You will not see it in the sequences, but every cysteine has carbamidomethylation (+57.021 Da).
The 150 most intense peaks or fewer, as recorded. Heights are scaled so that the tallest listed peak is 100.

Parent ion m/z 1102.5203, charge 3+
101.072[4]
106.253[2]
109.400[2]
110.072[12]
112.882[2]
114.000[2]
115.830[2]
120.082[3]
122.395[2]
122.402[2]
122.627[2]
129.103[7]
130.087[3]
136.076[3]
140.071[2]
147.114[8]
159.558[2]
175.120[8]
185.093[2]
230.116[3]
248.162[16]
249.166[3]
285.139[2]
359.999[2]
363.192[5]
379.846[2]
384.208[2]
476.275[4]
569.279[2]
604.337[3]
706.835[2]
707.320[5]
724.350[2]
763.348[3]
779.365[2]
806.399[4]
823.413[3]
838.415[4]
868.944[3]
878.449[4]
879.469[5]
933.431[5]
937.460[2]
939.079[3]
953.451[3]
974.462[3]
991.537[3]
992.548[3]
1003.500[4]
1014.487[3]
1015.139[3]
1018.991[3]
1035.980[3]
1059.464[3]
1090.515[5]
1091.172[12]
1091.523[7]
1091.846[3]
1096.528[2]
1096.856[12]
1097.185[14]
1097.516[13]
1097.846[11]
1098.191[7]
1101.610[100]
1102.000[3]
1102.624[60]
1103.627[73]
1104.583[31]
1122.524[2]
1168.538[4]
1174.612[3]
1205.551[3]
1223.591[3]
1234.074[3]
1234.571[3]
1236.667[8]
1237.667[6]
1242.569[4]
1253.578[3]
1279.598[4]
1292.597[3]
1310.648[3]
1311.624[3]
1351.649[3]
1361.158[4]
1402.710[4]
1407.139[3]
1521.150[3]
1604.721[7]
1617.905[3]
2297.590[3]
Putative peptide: QTTQQHVFHYASMAHNNHFFFQQLDTK
Confidence in the match: very likely
Theoretical neutral mass: 3304.5261 Da | Intensity explained: 30% | Bonds covered: 12 of 26 | Protein: Mitochondrial 37S ribosomal protein RSM26 (CAALFM_C504530WA, Q5AK82) | Residues: 88-114 | Species: Candida albicans | Stretches of unproven order: Q1-T2, T3-H6, H9-A14, H15-N17, H18-F20, F21-Q22
Explained peaks: y2 248.162, precursor-NH3+++ iso1 1097.185, precursor-NH3+++ iso2 1097.516, imm. H 110.072, precursor-NH3+++ 1096.856, precursor-NH3+++ iso3 1097.846, y1 147.114, y1-H2O 129.103, y18-NH3++ 1091.523, b9-NH3 1090.515, b6-NH3 707.320, y3 363.192, y7 879.469, a1 101.072, y13++ 838.415, y4 476.275, y19++ 1168.538, b7-NH3 806.399, y22-NH3++ 1351.649, b2 230.116, b20-NH3++ 1205.551, y2 iso1 249.166, imm. F 120.082, y1-NH3 130.087, b23-NH3++ 1407.139, y5 604.337, b8-NH3 953.451, b10-NH3 1253.578, imm. Y 136.076, y10 1310.648, y16-NH3++ 974.462, b7 823.413, precursor-H2O+++ 1096.528, b6 724.350, b5-H2O 569.279, int(HVF) 384.208

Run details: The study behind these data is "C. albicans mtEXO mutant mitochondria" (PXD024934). The sample under study is from Candida albicans. Recorded for this sample: material: isolated mitochondria; extract: FASP trypsin digest. The peptides result from digestion with trypsin. The instrument in this experiment was LTQ Orbitrap Elite; ions were fragmented by HCD.